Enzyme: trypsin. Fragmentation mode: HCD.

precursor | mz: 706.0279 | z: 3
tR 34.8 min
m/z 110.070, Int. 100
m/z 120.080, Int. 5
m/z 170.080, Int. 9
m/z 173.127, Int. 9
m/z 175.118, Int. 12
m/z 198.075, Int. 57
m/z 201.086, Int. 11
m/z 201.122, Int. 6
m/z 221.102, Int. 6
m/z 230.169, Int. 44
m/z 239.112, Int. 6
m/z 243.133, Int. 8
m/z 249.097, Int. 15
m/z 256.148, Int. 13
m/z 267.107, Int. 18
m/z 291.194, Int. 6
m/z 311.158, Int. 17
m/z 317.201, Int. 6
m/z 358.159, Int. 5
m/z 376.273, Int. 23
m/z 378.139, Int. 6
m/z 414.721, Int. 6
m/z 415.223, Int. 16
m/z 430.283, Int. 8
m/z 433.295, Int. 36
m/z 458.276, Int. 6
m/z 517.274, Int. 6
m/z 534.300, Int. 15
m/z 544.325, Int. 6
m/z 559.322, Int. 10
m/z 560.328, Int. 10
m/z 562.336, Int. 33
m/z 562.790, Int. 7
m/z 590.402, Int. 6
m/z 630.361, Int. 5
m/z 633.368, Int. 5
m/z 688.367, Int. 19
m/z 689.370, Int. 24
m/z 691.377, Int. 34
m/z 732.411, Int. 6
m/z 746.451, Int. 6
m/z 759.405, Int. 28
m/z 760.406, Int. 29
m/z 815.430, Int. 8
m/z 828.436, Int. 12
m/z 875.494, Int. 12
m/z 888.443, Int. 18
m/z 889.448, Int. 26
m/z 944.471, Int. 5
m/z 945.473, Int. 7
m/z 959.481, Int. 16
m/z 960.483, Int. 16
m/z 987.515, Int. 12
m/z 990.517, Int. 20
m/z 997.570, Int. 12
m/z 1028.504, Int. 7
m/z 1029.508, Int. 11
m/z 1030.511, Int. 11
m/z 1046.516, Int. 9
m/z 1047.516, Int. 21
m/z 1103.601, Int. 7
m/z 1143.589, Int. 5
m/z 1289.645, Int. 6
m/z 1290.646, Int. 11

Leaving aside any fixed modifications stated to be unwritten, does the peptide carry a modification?
Yes. What should be reported: a TMT 6/10/11-plex tag on the N-terminus and a TMT 6/10/11-plex tag on K15.

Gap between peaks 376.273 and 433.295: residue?
A residue mass of 57.021, that of glycine (G), matches the observed gap of 57.022.

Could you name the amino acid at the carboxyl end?
Residue: lysine (K).

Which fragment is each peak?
[(110.07, "imm(H)"), (230.17, "whole tag"), (317.20, "b1"), (376.27, "y1"), (414.72, "y5(2+)"), (430.28, "b2"), (433.30, "y2"), (544.33, "y3-H2O"), (559.32, "b3"), (562.34, "y3"), (688.37, "b4"), (691.38, "y4"), (759.41, "b5"), (828.44, "y5"), (888.44, "b6"), (959.48, "b7"), (960.48, "b7 iso1"), (1028.50, "b8-H2O"), (1046.52, "b8")]

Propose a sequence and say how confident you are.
{"[+229.1629]-SLEEAEASLEHEEGK[+229.1629]": "99%"}